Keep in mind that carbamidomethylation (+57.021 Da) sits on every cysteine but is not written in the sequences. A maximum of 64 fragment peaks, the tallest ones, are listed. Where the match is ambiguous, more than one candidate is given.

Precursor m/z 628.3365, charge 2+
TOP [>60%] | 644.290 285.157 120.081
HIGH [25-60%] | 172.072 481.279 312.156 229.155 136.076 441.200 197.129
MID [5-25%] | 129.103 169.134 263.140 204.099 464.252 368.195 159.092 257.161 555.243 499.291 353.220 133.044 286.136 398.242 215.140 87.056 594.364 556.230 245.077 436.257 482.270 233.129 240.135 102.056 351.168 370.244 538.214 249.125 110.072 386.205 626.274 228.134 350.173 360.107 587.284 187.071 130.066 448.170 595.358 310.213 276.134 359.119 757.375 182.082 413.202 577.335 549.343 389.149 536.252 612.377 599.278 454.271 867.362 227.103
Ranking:
  GNLITIPVDENA 0.99
Mods: none; Formula: C54H90N14O20; Precursor mass error: +10.2 ppm; Explained intensity: 48%; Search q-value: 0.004
Interpreted peaks: 644.29 y6 | 285.16 b3 | 172.07 b2 | 481.28 b5-H2O | 312.16 internal PVD | 441.20 internal PVDE | 204.10 y2 | 257.16 a3 | 555.24 internal PVDEN | 499.29 b5 | 398.24 b4 | 87.06 imm N | 594.36 b6-H2O | 102.06 imm E | 370.24 a4 | 626.27 y6-H2O | 187.07 y2-NH3 | 448.17 y4 | 310.21 internal IPV | 359.12 internal DEN | 757.38 y7 | 612.38 b6

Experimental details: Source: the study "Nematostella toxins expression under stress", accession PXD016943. The sample was obtained from Nematostella vectensis. The study asks how abiotic stress affects venom (toxin) production in the sea anemone Nematostella vectensis from populations along a latitudinal cline. For proteomics, female polyps from a Massachusetts and a North Carolina population were exposed to a combined stress (heat, salinity, UV) or kept at control conditions, and their proteomes were compared by label-free quantification, with control and stress samples run in pairs and technical triplicates. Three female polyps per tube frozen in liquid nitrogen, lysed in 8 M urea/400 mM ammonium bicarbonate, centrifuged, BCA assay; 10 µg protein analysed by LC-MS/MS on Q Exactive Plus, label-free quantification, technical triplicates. Recorded for this sample: material: whole polyps (3 females pooled); strain: North Carolina population; treatment: control (20 °C, normal conditions). Proteins were cut into peptides with trypsin. Fragmentation mode: HCD.